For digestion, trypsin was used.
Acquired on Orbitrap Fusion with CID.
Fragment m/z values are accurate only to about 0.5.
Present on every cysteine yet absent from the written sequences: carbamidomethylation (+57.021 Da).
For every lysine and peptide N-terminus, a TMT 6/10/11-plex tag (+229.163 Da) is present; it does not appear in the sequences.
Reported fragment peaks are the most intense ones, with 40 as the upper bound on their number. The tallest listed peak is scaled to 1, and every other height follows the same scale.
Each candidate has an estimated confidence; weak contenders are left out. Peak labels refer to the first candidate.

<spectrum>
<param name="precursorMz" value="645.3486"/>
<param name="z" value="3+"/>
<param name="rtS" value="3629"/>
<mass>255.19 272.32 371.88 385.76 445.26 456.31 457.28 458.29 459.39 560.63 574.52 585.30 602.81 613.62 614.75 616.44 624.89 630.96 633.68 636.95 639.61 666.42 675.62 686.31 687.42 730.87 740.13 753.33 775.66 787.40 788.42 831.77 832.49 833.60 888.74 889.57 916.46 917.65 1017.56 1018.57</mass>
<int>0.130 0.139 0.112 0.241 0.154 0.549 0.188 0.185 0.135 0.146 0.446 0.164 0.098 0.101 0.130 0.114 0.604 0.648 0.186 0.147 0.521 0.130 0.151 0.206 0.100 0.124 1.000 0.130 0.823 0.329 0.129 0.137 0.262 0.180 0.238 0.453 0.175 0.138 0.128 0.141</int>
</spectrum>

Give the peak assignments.
| m/z | ion |
|---|---|
| 385.76 | b4^2 or y7-17^2 |
| 456.31 | y4 |
| 457.28 | y4 M+1 |
| 574.52 | b7^2 |
| 585.30 | y5 |
| 624.89 | b8^2 |
| 639.61 | p-18^3 |
| 666.42 | b9-18^2 |
| 675.62 | b9^2 |
| 686.31 | y6 |
| 687.42 | y6 M+1 |
| 730.87 | b10-18^2 |
| 740.13 | b10^2 |
| 753.33 | b4-17 |
| 775.66 | b11^2 |
| 787.40 | y7 |
| 788.42 | y7 M+1 |
| 916.46 | y8 |
| 1017.56 | y9 |
| 1018.57 | b6 |

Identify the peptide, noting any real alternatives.
RQQQFTETTEALPR (prob. 99%)

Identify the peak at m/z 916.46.
What appears at m/z 916.46 is y8, namely the last 8 residues (ETTEALPR), charge 1+.

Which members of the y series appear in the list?
y4, y5, y6, y7, y8 and y9.

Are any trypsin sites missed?
Uncut after R1; total 1.